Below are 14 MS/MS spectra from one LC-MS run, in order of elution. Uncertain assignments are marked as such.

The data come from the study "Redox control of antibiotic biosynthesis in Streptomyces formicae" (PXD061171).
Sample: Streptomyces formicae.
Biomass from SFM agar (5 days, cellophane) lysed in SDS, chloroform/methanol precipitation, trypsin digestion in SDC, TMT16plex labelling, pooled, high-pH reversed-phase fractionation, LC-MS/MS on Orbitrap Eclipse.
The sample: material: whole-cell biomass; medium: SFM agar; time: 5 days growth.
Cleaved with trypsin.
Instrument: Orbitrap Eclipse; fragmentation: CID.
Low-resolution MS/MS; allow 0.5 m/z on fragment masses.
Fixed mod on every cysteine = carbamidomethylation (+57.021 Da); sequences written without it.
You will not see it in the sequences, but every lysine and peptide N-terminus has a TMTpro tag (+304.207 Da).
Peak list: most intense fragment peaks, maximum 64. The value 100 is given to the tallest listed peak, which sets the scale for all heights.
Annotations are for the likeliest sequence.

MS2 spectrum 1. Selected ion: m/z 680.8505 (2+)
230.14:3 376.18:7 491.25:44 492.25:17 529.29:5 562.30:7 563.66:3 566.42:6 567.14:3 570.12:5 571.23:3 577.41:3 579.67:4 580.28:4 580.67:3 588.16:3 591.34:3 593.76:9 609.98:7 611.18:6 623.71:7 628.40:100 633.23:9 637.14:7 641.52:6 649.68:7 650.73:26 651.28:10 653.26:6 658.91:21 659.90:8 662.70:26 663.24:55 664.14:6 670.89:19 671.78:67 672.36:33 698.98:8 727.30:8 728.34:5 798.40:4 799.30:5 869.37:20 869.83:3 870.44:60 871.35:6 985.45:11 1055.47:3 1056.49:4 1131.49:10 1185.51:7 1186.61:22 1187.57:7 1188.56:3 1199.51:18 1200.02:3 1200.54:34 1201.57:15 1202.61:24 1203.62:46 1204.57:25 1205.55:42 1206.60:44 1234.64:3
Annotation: b1 = 376.18, b2 = 491.25, b2 iso1 = 492.25, b3 = 562.30, b4 = 633.23, y6-NH3 = 653.26, parent-H2O++ = 671.78, y7 = 727.30, y8 = 798.40, y9 = 869.37, b9 = 1056.49, b10 = 1185.51
Likeliest peptide: ADAAGTAGHER picked at isotope +1
Est. probability: 0.98

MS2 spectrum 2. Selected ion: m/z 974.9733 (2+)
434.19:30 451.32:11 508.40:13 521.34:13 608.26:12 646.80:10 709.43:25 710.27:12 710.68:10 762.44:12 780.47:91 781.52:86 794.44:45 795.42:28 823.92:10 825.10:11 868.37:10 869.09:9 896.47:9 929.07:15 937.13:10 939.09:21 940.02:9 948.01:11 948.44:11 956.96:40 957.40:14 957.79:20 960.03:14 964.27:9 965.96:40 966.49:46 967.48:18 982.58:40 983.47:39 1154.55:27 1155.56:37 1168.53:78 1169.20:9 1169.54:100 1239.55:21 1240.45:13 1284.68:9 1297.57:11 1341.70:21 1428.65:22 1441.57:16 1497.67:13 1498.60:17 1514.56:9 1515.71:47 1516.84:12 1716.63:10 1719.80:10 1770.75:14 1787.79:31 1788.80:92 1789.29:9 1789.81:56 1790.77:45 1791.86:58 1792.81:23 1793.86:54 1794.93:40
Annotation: b1 = 434.19, y1 = 451.32, y2 = 508.40, b2 = 521.34, b3 = 608.26, y5 = 709.43, y5 iso1 = 710.27, y6-H2O = 762.44, y6 = 780.47, b5 = 794.44, b5 iso1 = 795.42, b7-H2O = 948.44, parent-H2O++ = 965.96, b7 = 966.49, b7 iso1 = 967.48, y8 = 982.58, y10 = 1154.55, b9 = 1168.53, b10 = 1239.55, b10 iso1 = 1240.45, b14 = 1497.67, y14 = 1514.56
Likeliest peptide: ESSGEGDSDAGGSGK picked at isotope +1
Est. probability: 0.99

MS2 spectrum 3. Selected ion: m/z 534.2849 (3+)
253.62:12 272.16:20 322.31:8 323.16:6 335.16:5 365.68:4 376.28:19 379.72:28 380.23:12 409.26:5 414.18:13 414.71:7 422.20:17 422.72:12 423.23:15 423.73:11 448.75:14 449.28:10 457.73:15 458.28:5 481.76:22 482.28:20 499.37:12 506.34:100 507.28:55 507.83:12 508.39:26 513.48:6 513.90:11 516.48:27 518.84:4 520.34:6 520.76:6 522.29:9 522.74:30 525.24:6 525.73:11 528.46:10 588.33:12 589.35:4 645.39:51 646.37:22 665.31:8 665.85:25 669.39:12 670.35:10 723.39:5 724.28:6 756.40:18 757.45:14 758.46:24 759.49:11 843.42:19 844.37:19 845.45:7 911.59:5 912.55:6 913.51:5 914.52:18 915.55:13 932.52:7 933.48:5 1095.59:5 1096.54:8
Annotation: y4++ = 253.62, y2 = 272.16, y5++ = 335.16, b1 = 376.28, y3 = 409.26, y7++ = 422.20, b7-H2O++ = 457.73, y4 = 506.34, parent-H2O+++ = 528.46, b3 = 588.33, b3 iso1 = 589.35, b4 = 645.39, b4 iso1 = 646.37, b10++ = 665.31, y5 = 669.39, y6 = 756.40, b5 = 758.46, b5 iso1 = 759.49, y7 = 843.42, b7-H2O = 914.52, b7-H2O iso1 = 915.55, b7 = 932.52, b8 = 1095.59
Likeliest peptide: APN[Deamidated]GLSSYPHPR
Est. probability: 0.98

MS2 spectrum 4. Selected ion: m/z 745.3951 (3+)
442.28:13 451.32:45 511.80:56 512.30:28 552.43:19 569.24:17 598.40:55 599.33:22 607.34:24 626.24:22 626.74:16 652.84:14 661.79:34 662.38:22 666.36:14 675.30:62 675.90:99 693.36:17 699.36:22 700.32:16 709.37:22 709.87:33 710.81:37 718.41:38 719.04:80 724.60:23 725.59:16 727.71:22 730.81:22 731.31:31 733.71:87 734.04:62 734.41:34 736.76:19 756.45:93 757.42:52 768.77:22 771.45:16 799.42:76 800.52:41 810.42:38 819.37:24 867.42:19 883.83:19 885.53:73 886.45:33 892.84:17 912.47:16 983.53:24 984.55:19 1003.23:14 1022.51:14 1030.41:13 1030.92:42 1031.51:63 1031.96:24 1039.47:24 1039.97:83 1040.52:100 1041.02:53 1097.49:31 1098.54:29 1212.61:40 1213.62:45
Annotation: b1 = 442.28, y1 = 451.32, y7++ = 569.24, y2 = 598.40, y2 iso1 = 599.33, y8++ = 626.24, y9-H2O++ = 652.84, y9++ = 661.79, b3-H2O or b9-H2O++ = 666.36, b9++ = 675.30, y3 = 699.36, y10++ = 718.41, b10-H2O++ = 730.81, y4 = 756.45, y4 iso1 = 757.42, a4 = 771.45, b4 = 799.42, b4 iso1 = 800.52, b12++ = 819.37, y5 = 885.53, y5 iso1 = 886.45, b5 = 912.47, b6 = 983.53, b6 iso1 = 984.55, y6 = 1022.51, b7 = 1097.49, b8 = 1212.61
Likeliest peptide: HELDLANN[Deamidated]HEGTFK
Est. probability: 0.70
Other contenders: HELDLAN[Deamidated]NHEGTFK 0.30
These differ only in where the modification sits.

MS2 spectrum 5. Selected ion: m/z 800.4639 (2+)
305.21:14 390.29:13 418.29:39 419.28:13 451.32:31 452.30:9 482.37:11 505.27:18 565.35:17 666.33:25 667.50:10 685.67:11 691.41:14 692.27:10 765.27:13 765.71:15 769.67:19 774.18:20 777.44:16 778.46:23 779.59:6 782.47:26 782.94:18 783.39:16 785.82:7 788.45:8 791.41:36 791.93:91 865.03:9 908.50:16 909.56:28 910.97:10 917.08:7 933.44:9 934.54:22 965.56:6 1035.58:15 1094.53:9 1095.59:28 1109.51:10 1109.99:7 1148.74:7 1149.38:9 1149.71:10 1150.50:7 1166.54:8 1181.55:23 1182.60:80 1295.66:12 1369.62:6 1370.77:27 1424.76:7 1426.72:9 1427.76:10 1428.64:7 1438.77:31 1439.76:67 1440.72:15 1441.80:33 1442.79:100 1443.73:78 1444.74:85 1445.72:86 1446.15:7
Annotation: a1 = 390.29, b1 = 418.29, b1 iso1 = 419.28, y1 = 451.32, y1 iso1 = 452.30, b2 = 505.27, y2 = 565.35, y3 = 666.33, y3 iso1 = 667.50, b3 = 691.41, y4-NH3 or a4 = 777.44, b4-NH3 = 788.45, parent-H2O++ = 791.41, parent-NH3++ = 791.93, y5 = 908.50, b5 = 933.44, y6 = 1094.53, b7 = 1148.74, y7 = 1181.55
Likeliest peptide: LSWNQTNK picked at isotope +1
Est. probability: 0.85
Other contenders: none of these 0.15

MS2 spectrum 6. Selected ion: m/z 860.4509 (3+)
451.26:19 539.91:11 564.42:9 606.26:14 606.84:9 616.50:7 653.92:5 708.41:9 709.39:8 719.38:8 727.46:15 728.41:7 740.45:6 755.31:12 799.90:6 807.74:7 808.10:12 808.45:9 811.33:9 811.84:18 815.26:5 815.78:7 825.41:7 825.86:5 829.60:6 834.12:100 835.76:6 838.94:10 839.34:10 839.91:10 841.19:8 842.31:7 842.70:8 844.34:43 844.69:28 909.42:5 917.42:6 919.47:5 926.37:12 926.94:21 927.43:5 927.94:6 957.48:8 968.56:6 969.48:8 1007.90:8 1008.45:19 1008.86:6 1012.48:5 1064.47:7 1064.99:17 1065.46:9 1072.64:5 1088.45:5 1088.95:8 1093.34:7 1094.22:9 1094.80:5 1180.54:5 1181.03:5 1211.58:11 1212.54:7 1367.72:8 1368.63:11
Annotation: y1 = 451.26, y2 = 564.42, b8++ = 606.26, b10++ = 719.38, y3 = 727.46, y3 iso1 = 728.41, b11++ = 755.31, y11++ = 807.74, b12++ = 811.84, b14++ = 926.94, y5 = 957.48, b15++ = 1008.45, b16++ = 1064.99, b8 = 1211.58, b8 iso1 = 1212.54, y9 = 1367.72
Likeliest peptide: YGEHSSM[Oxidation]VPEALTEYIK picked at isotope +1
Est. probability: 0.99

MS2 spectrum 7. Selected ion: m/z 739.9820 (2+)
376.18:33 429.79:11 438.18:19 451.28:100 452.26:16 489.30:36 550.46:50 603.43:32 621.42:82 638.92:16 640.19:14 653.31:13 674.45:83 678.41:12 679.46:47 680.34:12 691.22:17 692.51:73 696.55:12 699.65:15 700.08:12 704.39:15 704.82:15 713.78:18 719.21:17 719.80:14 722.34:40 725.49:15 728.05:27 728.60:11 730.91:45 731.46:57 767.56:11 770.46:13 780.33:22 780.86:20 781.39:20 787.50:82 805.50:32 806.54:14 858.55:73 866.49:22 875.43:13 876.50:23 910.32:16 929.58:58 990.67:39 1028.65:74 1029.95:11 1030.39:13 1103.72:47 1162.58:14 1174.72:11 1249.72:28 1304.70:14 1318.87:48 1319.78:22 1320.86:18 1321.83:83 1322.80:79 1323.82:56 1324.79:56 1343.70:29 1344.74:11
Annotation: b1 = 376.18, y1 = 451.28, y1 iso1 = 452.26, b2 = 489.30, y2 = 550.46, b3 = 603.43, y3 = 621.42, b4 = 674.45, y4 = 692.51, parent-H2O++ = 730.91, b5-NH3 = 770.46, b5 = 787.50, y5 = 805.50, y5 iso1 = 806.54, b6 = 858.55, y6 = 876.50, b7 = 929.58, y7 = 990.67, b8 = 1028.65, y8 = 1103.72
Likeliest peptide: ALNALAAVK
Est. probability: 0.99

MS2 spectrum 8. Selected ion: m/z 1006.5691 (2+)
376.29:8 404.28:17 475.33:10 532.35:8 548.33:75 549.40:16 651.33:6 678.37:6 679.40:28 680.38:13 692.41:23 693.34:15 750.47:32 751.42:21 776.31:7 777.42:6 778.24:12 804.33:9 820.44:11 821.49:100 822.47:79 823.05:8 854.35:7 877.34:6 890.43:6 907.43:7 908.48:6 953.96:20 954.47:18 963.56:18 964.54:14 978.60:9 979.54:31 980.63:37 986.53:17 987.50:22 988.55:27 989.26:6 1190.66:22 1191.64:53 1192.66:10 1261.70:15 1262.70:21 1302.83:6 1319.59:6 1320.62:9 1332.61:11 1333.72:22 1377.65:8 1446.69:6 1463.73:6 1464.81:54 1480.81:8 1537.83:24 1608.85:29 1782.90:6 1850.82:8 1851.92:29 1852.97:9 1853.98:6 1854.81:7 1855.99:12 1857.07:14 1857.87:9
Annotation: a1 = 376.29, b1 = 404.28, b2 = 475.33, b3 = 532.35, y2 = 548.33, y2 iso1 = 549.40, a4 = 651.33, b4 = 679.40, b4 iso1 = 680.38, y4 = 692.41, b5 = 750.47, y13++ = 804.33, y5 = 820.44, b6 = 821.49, y6-NH3 = 890.43, y6 = 907.43, a7 = 979.54, y7-H2O = 986.53, y7-NH3 = 987.50, y8 = 1190.66, b9 = 1191.64, b9 iso1 = 1192.66, y9 = 1261.70, b10-NH3 = 1302.83, b10 = 1319.59, y10 = 1332.61, b12-NH3 = 1446.69, b12 = 1463.73
Likeliest peptide: VAGFAAWPSQGSPK picked at isotope +1
Est. probability: 0.99

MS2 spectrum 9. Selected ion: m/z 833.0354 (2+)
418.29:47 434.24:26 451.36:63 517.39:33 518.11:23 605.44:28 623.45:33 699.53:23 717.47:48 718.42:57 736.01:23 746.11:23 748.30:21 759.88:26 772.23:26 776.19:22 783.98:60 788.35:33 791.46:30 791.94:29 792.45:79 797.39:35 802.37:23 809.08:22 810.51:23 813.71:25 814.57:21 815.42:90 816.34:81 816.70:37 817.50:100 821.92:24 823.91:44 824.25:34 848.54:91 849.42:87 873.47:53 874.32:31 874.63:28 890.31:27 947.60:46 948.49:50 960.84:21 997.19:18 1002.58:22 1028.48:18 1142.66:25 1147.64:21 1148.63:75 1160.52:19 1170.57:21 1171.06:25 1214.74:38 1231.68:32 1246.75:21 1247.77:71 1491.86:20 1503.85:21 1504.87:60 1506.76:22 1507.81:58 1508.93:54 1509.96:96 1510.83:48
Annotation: b1 = 418.29, y1-NH3 = 434.24, y1 = 451.36, b2 = 517.39, y3-H2O = 605.44, y3 = 623.45, b4-H2O = 699.53, b4 = 717.47, y5 = 791.46, b5 = 816.70, parent-H2O++ = 823.91, y6 = 848.54, b6 = 873.47, b6 iso1 = 874.32, y7 = 947.60, b9 = 1142.66, y9 = 1147.64, y10 = 1246.75
Likeliest peptide: LVSLVGPATAK picked at isotope +1
Est. probability: 0.99

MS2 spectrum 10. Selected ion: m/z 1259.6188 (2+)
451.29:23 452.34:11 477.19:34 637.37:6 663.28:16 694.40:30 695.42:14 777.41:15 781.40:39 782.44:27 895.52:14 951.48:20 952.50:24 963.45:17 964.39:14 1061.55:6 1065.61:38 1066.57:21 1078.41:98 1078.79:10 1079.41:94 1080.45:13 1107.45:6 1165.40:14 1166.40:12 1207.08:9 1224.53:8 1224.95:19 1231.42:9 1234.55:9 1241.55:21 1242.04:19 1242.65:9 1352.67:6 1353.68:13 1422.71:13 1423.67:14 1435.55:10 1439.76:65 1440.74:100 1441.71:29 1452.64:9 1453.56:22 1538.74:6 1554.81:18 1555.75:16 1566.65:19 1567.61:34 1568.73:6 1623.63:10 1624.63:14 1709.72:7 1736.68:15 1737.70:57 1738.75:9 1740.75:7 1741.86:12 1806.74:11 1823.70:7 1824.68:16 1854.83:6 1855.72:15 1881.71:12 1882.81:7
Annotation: y1 = 451.29, b2 = 477.19, y2 = 637.37, b4 = 663.28, y3 = 694.40, y3 iso1 = 695.42, b5 = 777.41, y4 = 781.40, y6 = 951.48, b6 = 963.45, b7-NH3 = 1061.55, y7 = 1065.61, y7 iso1 = 1066.57, b7 = 1078.41, y16++ = 1078.79, b8 = 1165.40, b8 iso1 = 1166.40, y8-NH3 = 1234.55, y9 = 1352.67, y10-NH3 = 1422.71, y10-NH3 iso1 = 1423.67, b10-NH3 = 1435.55, y10 = 1439.76, b10 = 1452.64, a11 = 1538.74, y11 = 1554.81, y11 iso1 = 1555.75, b11 = 1566.65, b12 = 1623.63, b13 = 1736.68, y12 = 1740.75, b14-NH3 = 1806.74, b14 = 1823.70, y13 = 1854.83
Likeliest peptide: GDGENWDSTWNGLSGWK picked at isotope +1
Est. probability: 0.85
Other contenders: GDGENWDSTWN[Deamidated]GLSGWK 0.15
Either deamidation, or the instrument picked a heavier isotope.

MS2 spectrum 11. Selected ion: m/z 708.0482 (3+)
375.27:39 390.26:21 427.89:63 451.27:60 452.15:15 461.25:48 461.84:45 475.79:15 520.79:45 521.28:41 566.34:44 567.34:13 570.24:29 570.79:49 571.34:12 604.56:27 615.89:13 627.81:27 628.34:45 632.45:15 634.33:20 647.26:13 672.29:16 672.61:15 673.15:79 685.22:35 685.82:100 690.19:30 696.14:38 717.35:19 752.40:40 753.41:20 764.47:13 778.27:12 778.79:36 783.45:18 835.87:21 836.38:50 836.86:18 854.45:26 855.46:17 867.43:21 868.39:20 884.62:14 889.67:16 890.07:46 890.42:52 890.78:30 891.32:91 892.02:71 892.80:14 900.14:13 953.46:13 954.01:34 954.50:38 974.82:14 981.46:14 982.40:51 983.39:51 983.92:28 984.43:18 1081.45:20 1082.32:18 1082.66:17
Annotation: a1 = 390.26, b5++ = 427.89, y1 = 451.27, y1 iso1 = 452.15, a2 = 461.25, b6++ = 520.79, y2 = 566.34, y2 iso1 = 567.34, b7++ = 570.79, b8++ = 628.34, y7++ = 634.33, b9++ = 685.82, b4 = 717.35, y3 = 752.40, y3 iso1 = 753.41, b10++ = 778.79, b11++ = 835.87, b5 = 854.45, b5 iso1 = 855.46, y4 = 867.43, y5 = 982.40, y6 = 1081.45
Likeliest peptide: LAIDHWVDDWDK picked at isotope +1
Est. probability: 0.99

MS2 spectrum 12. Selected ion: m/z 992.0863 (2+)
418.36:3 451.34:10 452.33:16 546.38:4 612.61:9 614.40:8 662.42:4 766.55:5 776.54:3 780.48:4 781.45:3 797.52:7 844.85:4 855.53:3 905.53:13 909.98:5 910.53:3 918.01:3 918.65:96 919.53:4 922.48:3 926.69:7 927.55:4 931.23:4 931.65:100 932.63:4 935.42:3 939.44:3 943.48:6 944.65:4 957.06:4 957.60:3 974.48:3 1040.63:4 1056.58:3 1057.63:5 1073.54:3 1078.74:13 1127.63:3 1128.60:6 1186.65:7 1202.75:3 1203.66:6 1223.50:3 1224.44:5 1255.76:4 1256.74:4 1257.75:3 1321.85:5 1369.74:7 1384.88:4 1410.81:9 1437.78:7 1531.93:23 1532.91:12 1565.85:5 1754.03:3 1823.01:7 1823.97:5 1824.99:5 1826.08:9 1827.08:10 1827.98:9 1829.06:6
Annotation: b1 = 418.36, y1 = 451.34, b2 = 546.38, y2 = 614.40, b4 = 780.48, y5-NH3 = 910.53, b5 = 943.48, b5 iso1 = 944.65, y6 = 1040.63, b6 = 1056.58, b7 = 1127.63, y7-NH3 = 1186.65, y7 = 1203.66, b8 = 1256.74, b8 iso1 = 1257.75, b9 = 1369.74, y9 = 1437.78, y10 = 1565.85
Likeliest peptide: LQSFYLAQ[Deamidated]LYK
Est. probability: 0.60
Other contenders: LQSFYLAQLYK picked at isotope +1 0.30
Either deamidation, or the instrument picked a heavier isotope.

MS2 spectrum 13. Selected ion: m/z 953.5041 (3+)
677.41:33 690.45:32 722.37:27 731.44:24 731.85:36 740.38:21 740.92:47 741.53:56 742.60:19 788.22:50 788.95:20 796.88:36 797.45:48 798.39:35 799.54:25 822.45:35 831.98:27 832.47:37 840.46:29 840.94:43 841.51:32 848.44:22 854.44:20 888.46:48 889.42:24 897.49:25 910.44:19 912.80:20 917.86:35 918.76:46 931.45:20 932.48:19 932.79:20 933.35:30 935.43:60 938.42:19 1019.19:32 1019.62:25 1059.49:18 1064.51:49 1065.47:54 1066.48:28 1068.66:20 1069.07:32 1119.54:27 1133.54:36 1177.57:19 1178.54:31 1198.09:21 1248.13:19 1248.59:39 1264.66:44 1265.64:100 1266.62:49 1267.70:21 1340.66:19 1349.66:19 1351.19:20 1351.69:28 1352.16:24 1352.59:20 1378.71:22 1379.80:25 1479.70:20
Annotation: -
Likeliest peptide: no reliable match

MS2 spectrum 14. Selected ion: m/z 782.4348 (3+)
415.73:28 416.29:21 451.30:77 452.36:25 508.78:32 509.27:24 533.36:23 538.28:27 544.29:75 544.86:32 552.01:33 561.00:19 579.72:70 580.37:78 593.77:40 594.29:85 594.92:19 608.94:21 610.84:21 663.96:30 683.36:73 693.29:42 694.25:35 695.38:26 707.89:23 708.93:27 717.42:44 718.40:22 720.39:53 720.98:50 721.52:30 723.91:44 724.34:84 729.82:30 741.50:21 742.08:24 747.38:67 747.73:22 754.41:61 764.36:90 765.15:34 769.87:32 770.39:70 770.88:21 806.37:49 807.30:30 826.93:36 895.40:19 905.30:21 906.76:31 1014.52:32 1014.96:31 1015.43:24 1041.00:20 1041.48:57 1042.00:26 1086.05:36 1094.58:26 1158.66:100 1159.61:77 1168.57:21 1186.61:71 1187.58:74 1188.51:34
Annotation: b5++ = 415.73, b2 or y5 = 533.36, y11++ = 594.29, b11++ = 663.96, y6 = 693.29, b4 = 717.42, b4 iso1 = 718.40, b12++ = 720.39, b13++ = 769.87, y7 = 806.37, y7 iso1 = 807.30, y8 = 905.30, y18++ or b15++ = 906.76, b17++ = 1014.52, b19++ = 1086.05, b9 = 1158.66, b9 iso1 = 1159.61, y11-H2O = 1168.57, y11 = 1186.61
Likeliest peptide: IDAILADAAPALVLCDTAAR picked at isotope +1
Est. probability: 0.90